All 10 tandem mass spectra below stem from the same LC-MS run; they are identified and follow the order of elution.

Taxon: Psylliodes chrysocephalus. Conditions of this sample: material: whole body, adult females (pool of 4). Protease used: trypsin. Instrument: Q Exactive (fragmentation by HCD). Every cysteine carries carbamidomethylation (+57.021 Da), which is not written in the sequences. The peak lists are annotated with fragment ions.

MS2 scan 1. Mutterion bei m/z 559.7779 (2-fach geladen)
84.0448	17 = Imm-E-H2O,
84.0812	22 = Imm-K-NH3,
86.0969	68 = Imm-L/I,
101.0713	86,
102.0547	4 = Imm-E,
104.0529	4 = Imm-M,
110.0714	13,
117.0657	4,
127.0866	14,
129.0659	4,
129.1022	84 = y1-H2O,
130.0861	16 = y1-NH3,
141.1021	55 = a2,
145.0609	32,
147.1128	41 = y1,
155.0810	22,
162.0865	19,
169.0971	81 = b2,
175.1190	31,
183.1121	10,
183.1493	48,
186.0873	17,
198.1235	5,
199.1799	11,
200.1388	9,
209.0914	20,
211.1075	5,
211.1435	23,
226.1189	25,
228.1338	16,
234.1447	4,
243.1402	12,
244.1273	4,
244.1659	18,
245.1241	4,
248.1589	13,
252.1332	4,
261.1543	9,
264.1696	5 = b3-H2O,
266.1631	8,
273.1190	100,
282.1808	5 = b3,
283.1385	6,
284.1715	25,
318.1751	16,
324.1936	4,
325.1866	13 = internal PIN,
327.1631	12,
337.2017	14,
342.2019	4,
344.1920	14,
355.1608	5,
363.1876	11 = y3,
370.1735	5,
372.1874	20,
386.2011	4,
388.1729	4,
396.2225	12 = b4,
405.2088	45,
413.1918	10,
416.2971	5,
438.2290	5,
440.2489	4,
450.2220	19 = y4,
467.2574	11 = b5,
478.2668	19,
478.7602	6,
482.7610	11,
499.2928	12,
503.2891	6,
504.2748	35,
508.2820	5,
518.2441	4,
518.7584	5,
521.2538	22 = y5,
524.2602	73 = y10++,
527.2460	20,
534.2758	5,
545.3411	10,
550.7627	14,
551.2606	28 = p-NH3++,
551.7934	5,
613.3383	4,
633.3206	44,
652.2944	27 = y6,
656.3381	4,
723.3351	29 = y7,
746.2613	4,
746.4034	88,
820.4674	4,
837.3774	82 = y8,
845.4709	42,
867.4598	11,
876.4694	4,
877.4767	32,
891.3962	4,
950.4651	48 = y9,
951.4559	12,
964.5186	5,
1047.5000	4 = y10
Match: APINAMASSEK
Confidence in the match: firm, 99%
Not ruled out: none close
Calculated monoisotopic mass: 1117.5438 Da
Precursor error: -2.2 ppm
Matched intensity: 39%
Probably co-isolated: SGQVLEVSGNK, 2+, precursor 559.30. Ions: b2 145.0609, y2 261.1543, b3 273.1190, y3 318.1751, b4 372.1874, y4 405.2088, y5 504.2748, y6 633.3206, y7 746.4034, y8 845.4709

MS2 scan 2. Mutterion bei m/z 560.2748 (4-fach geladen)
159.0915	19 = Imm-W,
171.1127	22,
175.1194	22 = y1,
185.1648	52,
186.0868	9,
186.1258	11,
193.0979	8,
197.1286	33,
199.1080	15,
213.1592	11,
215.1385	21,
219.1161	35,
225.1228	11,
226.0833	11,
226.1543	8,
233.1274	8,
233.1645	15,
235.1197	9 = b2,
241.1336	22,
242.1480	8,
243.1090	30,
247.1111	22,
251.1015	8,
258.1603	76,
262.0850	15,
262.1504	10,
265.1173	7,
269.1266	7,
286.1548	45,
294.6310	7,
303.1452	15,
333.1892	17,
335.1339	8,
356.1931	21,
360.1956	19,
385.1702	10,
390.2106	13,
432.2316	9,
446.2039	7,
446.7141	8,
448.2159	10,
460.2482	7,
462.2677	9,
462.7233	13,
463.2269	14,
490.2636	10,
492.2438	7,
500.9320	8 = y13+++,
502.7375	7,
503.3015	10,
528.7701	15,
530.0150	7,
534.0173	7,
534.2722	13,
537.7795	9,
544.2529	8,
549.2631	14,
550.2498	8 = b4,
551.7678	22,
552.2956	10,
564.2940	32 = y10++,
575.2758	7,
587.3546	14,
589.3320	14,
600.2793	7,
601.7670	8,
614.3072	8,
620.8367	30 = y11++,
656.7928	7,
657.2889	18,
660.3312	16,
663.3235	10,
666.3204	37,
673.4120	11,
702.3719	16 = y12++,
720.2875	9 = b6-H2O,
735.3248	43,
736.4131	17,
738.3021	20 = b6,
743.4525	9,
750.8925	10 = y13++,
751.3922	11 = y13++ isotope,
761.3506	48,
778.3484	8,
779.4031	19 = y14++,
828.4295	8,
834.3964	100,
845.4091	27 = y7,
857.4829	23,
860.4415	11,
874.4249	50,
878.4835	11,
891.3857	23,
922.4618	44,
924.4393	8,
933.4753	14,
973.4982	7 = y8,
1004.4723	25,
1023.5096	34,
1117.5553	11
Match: HPEWMGPYLGPKPSDENKR
Confidence in the match: good, 90%
Not ruled out: none close
Calculated monoisotopic mass: 2237.0688 Da
Precursor error: +0.6 ppm
Matched intensity: 14%

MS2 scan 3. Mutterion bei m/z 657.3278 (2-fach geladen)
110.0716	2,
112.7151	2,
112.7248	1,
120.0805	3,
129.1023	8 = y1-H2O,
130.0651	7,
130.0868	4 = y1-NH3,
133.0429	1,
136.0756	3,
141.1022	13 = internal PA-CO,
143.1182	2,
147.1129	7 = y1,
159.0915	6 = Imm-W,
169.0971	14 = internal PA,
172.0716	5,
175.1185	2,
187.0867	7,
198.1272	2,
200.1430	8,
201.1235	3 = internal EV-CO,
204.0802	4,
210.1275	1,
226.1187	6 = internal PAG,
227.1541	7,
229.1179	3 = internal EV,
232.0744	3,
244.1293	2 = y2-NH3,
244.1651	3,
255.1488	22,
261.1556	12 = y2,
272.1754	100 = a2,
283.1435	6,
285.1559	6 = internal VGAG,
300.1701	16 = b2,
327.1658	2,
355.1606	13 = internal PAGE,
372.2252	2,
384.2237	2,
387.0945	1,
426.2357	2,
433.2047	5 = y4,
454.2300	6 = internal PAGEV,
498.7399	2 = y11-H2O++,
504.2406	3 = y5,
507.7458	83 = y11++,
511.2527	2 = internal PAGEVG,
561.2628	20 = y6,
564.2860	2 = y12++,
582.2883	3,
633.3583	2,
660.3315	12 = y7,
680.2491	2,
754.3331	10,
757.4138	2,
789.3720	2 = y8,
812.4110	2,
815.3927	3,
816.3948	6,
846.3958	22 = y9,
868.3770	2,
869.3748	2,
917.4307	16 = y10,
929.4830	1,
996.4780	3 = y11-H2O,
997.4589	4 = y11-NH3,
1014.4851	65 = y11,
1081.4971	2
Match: WIPAGEVGAGDNK
Confidence in the match: firm, 99%
Not ruled out: none close
Calculated monoisotopic mass: 1312.6412 Da
Precursor error: -0.1 ppm
Matched intensity: 77%

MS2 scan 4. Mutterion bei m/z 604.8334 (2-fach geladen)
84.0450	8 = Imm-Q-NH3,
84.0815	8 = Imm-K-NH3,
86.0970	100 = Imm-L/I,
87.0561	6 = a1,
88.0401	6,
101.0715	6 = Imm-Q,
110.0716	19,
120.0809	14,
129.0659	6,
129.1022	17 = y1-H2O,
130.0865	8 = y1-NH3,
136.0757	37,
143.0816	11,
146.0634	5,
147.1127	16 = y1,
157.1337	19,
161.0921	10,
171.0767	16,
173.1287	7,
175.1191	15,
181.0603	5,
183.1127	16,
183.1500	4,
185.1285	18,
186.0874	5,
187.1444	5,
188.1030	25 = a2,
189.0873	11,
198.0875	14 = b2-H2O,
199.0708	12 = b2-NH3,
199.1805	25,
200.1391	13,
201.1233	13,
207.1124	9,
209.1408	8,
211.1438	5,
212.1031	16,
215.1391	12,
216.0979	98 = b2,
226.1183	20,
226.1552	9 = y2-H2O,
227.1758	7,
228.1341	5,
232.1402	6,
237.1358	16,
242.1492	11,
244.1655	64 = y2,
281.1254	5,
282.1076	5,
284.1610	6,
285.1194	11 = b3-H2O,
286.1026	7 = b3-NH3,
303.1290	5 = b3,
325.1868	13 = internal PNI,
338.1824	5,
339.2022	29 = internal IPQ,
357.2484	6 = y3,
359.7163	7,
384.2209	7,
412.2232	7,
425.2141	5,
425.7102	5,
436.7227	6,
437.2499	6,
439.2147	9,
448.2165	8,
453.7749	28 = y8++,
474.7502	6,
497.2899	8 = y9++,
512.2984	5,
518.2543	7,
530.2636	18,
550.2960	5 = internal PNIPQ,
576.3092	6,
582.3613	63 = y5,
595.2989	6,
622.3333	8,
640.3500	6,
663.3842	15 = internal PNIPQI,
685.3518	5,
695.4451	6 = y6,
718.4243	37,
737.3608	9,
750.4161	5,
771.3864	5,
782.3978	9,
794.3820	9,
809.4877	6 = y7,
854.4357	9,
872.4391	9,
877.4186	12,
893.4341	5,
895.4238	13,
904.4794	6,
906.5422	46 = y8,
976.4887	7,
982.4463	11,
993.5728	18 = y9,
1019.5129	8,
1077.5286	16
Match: NTSPNIPQIPK
Confidence in the match: firm, 99%
Not ruled out: none close
Calculated monoisotopic mass: 1207.6561 Da
Precursor error: -3.2 ppm
Matched intensity: 48%

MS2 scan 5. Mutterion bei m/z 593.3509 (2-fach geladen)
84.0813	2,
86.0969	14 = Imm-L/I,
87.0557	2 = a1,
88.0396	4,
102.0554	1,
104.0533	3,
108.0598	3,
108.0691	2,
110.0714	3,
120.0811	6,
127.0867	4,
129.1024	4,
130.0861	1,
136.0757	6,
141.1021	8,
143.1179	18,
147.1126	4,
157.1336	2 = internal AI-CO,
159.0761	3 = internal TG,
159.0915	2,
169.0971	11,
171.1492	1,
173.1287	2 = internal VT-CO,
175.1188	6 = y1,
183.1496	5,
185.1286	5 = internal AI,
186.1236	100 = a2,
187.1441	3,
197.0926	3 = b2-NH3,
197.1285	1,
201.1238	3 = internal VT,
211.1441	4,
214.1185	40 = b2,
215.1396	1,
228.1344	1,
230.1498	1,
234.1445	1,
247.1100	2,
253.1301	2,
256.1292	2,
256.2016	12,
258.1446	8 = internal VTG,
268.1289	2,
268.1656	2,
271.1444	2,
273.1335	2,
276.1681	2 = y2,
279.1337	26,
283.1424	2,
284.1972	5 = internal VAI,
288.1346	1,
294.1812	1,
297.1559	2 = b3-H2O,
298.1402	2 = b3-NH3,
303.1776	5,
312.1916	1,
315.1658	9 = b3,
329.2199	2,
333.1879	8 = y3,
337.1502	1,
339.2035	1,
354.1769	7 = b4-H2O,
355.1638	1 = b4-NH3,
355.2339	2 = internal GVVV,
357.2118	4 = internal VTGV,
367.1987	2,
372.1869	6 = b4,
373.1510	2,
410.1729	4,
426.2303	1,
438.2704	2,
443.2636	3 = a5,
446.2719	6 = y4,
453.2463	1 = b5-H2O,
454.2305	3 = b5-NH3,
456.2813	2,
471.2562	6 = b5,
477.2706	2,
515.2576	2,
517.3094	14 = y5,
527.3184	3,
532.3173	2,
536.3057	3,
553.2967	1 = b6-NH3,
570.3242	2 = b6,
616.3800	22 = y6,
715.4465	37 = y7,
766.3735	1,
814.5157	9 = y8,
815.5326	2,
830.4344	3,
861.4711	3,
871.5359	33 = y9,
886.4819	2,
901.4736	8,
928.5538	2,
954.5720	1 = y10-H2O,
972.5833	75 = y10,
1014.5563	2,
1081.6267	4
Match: NVTGVVVAIGTR
Confidence in the match: firm, 99%
Not ruled out: none close
Calculated monoisotopic mass: 1184.6877 Da
Precursor error: -0.4 ppm
Matched intensity: 67%

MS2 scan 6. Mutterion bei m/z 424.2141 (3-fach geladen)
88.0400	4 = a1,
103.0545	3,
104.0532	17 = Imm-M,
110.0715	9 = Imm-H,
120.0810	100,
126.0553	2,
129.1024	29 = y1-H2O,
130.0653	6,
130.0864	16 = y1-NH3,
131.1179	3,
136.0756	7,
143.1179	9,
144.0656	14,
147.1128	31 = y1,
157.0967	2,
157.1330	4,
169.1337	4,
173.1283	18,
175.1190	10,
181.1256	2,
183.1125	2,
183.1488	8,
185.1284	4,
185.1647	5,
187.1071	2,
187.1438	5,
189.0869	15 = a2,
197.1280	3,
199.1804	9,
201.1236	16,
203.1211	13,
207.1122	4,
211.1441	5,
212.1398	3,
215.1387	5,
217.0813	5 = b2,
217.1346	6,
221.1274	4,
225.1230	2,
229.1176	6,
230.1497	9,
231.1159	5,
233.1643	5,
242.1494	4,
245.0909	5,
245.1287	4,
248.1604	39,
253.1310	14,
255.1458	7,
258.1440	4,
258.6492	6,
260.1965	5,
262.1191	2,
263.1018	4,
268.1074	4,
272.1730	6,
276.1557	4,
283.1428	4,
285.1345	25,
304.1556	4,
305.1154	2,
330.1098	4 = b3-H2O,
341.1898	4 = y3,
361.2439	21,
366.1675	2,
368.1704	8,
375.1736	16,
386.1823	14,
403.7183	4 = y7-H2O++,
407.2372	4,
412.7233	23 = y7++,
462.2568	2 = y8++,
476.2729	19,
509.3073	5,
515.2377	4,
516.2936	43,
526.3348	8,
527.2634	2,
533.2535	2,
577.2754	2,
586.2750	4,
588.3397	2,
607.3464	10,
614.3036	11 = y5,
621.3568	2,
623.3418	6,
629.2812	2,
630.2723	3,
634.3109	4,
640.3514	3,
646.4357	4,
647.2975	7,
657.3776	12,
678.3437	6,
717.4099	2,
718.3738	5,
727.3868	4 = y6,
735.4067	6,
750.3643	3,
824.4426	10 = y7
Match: DTMVPLSWGHK
Confidence in the match: firm, 99%
Not ruled out: none close
Calculated monoisotopic mass: 1269.6176 Da
Precursor error: +2.3 ppm
Matched intensity: 22%
Probably co-isolated: FHTFNFDITK, 3+, precursor 423.88. Ions: y2 248.1604, b2 285.1345, y3 361.2439, b3 386.1823, y4 476.2729, b4 533.2535, y5 623.3418

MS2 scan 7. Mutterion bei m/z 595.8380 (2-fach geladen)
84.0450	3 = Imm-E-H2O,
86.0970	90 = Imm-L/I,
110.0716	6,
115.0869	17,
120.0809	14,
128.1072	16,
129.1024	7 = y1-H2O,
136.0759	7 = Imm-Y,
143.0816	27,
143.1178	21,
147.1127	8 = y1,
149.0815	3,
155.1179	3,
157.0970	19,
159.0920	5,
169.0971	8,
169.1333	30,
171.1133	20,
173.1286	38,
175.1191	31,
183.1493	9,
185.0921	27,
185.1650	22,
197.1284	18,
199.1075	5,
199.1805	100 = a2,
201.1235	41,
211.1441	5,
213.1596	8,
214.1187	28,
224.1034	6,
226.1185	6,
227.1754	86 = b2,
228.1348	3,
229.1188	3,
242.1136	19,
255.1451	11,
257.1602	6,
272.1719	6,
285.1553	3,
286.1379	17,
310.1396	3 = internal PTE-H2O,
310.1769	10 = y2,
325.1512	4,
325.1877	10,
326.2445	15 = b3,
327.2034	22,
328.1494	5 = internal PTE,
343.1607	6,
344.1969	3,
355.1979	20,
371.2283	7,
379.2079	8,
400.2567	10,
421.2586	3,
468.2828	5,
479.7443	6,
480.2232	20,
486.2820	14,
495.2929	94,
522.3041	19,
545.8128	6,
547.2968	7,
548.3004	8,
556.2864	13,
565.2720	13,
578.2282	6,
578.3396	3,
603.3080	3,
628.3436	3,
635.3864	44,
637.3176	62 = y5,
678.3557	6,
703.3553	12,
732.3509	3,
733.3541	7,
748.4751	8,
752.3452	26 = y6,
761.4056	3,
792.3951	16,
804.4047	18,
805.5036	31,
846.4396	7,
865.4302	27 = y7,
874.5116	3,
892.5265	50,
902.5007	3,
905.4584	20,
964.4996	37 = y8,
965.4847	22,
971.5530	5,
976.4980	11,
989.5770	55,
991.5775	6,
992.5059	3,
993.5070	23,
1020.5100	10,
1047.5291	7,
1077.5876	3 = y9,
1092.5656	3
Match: LLVIDPTEYK
Confidence in the match: firm, 99%
Not ruled out: none close
Calculated monoisotopic mass: 1189.6594 Da
Precursor error: +1.7 ppm
Matched intensity: 29%
Probably co-isolated: VADINLADFGR, 2+, precursor 595.81. Ions: b2 171.1133, y1 175.1191, b3 286.1379, y3 379.2079, y5 565.2720, y6 678.3557, y7 792.3951, y9 1020.5100

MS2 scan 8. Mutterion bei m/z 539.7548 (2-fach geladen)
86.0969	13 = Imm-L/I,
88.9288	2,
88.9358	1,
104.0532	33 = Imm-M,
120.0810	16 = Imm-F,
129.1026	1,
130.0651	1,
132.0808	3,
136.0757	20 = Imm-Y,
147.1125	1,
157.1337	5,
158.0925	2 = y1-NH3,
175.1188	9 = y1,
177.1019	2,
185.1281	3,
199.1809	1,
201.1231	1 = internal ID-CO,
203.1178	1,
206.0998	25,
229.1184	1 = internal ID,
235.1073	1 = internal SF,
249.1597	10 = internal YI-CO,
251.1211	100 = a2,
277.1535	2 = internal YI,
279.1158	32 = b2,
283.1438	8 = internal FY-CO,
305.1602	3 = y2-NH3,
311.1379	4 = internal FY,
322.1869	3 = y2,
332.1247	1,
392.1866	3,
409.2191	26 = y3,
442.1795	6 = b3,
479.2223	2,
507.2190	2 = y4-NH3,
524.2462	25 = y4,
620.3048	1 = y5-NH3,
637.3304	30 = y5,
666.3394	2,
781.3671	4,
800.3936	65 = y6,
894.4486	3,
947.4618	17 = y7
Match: MFYIDSFR
Confidence in the match: firm, 99%
Not ruled out: none close
Calculated monoisotopic mass: 1077.4954 Da
Precursor error: -0.3 ppm
Matched intensity: 87%

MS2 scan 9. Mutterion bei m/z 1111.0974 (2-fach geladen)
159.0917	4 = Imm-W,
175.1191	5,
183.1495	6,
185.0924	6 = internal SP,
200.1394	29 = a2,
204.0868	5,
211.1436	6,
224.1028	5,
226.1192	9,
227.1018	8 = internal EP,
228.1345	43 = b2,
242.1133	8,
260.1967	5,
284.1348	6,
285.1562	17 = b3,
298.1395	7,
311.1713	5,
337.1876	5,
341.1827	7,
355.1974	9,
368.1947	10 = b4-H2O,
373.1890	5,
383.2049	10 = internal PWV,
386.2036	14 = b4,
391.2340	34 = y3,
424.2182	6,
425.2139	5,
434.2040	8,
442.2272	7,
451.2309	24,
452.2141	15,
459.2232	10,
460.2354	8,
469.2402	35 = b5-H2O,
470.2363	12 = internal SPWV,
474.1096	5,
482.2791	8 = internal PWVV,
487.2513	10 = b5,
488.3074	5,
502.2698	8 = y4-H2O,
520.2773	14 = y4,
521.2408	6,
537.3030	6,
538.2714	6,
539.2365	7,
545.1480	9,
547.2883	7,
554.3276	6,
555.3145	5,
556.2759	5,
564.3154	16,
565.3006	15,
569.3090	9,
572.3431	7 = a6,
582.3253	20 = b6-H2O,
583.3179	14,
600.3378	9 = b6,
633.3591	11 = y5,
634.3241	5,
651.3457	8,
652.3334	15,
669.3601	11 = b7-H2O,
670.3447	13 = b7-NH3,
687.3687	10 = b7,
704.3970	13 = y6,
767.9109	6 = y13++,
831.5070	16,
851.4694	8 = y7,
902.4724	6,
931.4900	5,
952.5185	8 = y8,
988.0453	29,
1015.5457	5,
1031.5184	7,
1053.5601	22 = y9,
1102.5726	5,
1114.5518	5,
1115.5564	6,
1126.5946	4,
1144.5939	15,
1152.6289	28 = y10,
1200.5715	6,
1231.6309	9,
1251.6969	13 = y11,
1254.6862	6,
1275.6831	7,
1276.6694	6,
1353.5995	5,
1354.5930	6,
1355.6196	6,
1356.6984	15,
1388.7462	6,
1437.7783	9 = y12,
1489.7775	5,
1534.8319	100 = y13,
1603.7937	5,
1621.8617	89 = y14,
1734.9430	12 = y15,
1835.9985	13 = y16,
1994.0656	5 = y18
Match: NLGTTISPWVVTTFALEPFK
Confidence in the match: firm, 99%
Not ruled out: none close
Calculated monoisotopic mass: 2220.1831 Da
Precursor error: -1.3 ppm
Matched intensity: 57%

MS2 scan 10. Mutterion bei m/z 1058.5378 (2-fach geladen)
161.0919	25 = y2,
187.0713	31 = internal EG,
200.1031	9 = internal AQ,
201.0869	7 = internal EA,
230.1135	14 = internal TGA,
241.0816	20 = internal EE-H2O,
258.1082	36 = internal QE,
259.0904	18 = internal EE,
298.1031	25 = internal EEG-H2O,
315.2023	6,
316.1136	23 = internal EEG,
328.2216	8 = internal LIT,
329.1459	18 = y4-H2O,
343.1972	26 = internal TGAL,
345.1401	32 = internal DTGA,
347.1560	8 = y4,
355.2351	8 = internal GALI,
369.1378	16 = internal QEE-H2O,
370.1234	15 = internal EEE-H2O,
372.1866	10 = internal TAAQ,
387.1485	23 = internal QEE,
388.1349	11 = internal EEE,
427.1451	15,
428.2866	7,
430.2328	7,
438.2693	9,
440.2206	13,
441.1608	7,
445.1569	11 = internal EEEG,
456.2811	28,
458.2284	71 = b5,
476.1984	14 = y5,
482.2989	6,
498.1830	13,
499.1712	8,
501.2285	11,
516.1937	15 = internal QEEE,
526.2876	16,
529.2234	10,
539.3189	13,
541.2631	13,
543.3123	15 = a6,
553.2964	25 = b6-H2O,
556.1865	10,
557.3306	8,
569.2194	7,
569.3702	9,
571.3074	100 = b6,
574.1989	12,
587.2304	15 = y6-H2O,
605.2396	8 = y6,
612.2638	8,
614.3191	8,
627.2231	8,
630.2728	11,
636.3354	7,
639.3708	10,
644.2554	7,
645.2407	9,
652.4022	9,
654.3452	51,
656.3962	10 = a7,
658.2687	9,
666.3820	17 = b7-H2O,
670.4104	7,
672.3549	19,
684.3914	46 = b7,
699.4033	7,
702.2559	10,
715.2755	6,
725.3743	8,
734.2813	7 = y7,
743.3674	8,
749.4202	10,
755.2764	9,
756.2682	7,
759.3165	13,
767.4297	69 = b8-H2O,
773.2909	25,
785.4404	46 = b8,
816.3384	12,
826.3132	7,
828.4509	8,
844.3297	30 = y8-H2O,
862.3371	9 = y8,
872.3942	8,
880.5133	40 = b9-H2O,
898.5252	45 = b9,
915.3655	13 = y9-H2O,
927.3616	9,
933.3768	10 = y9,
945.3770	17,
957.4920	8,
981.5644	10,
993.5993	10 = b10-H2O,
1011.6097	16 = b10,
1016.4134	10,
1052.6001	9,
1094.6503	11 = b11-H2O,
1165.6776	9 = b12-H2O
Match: IDTGALITLLTAAQEEEGEAA
Confidence in the match: firm, 99%
Not ruled out: none close
Calculated monoisotopic mass: 2115.0583 Da
Precursor error: +1.3 ppm
Matched intensity: 64%